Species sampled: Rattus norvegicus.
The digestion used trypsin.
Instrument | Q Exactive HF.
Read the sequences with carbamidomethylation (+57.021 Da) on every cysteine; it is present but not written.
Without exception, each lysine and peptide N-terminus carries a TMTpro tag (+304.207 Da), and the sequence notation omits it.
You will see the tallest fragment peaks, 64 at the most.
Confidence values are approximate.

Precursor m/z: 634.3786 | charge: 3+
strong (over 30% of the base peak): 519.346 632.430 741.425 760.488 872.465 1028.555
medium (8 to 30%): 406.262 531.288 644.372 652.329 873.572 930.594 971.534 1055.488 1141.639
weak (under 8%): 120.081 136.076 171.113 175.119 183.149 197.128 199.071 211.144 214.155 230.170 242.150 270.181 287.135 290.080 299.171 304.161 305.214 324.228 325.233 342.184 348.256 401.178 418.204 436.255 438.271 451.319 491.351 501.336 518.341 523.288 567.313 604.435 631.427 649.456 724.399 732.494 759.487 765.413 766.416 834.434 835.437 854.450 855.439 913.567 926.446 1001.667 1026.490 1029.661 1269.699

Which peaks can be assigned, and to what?
ion	m/z
y1	175.119
y2	304.161
y3	418.204
y4	531.288
y5	644.372
y6	741.425
y7	872.465
y8	971.534
y9	1028.555
y10	1141.639
y11	1269.699
b1	406.262
b2	519.346
b3	632.430
b4	760.488
b5	873.572
b6	930.594
b7	1029.661
y2-17	287.135
y3-17	401.178
y6-17	724.399
y7-18	854.450
y7-17	855.439
b2-18	501.336
b6-17	913.567
a2	491.351
a3	604.435
a4	732.494
a7	1001.667
internal IG	171.113
internal PL-28	183.149
internal PL	211.144
internal LQ-28	214.155
internal LQ	242.150
internal IGV	270.181
internal QIG	299.171
internal PLL	324.228
internal MPL	342.184
internal PLLN	438.271
internal PLLNE	567.313
whole tag	305.214

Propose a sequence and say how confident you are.
TLLQIGVMPLLNER, confident, 99%

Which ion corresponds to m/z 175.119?
m/z 175.119 represents y1, namely the last residue (R), charge 1+.

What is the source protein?
Phospholipid transfer protein (Pltp, E9PSP1), residues 520 to 533.